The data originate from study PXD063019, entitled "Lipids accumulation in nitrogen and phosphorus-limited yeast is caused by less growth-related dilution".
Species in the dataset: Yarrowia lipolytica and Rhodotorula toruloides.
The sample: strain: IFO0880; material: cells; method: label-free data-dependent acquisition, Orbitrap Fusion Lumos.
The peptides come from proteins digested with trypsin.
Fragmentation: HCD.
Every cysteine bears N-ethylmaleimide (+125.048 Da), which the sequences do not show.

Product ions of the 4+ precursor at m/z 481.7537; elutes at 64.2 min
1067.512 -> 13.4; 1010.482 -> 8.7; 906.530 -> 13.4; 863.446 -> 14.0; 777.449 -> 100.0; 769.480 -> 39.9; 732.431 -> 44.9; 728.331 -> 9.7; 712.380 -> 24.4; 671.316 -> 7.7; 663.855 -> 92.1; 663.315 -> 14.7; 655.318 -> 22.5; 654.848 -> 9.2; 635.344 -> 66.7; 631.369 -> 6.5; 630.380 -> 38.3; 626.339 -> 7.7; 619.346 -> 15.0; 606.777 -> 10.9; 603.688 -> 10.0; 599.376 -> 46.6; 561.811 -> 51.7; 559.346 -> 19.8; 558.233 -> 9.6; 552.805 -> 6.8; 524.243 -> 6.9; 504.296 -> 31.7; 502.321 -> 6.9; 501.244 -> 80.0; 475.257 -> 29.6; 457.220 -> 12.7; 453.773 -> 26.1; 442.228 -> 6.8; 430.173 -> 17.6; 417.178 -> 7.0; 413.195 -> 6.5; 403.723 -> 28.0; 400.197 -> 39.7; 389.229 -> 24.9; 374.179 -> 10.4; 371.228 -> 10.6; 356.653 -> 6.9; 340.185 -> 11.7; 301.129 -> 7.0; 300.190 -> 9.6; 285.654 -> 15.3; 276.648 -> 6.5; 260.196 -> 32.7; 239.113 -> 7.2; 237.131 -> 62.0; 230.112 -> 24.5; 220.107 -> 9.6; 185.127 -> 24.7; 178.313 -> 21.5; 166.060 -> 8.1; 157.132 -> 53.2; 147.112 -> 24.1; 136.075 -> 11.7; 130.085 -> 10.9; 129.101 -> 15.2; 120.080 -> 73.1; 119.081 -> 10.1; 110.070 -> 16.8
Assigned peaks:
immonium H	110.070
immonium F	120.080
y1-H2O	129.101
y1-NH3	130.085
immonium Y	136.075
y1	147.112
b2	237.131
internal TH	239.113
y2	260.196
y5++	300.190
internal HY	301.129
internal PLE	340.185
y3-H2O	371.228
b3	400.197
internal PGFD	417.178
y8++	453.773
y13+++	475.257
b4	501.244
y4	502.321
y9++	504.296
y10-H2O++	552.805
y10++	561.811
y5	599.376
b11++	606.777
y11-H2O++	626.339
y11++	635.344
y12-H2O++	654.848
b6	655.318
b12++	663.315
y12++	663.855
y13++	712.380
y7	769.480
y8	906.530
Ranking: {"VHYTPGFDTHGLPLELK": "99%"}
PTMs: none | Precursor mass error: -1.7 ppm | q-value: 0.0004 | Precursor neutral mass: 1922.986 Da | Residues whose order the peaks leave open: V1-H2, L14-E15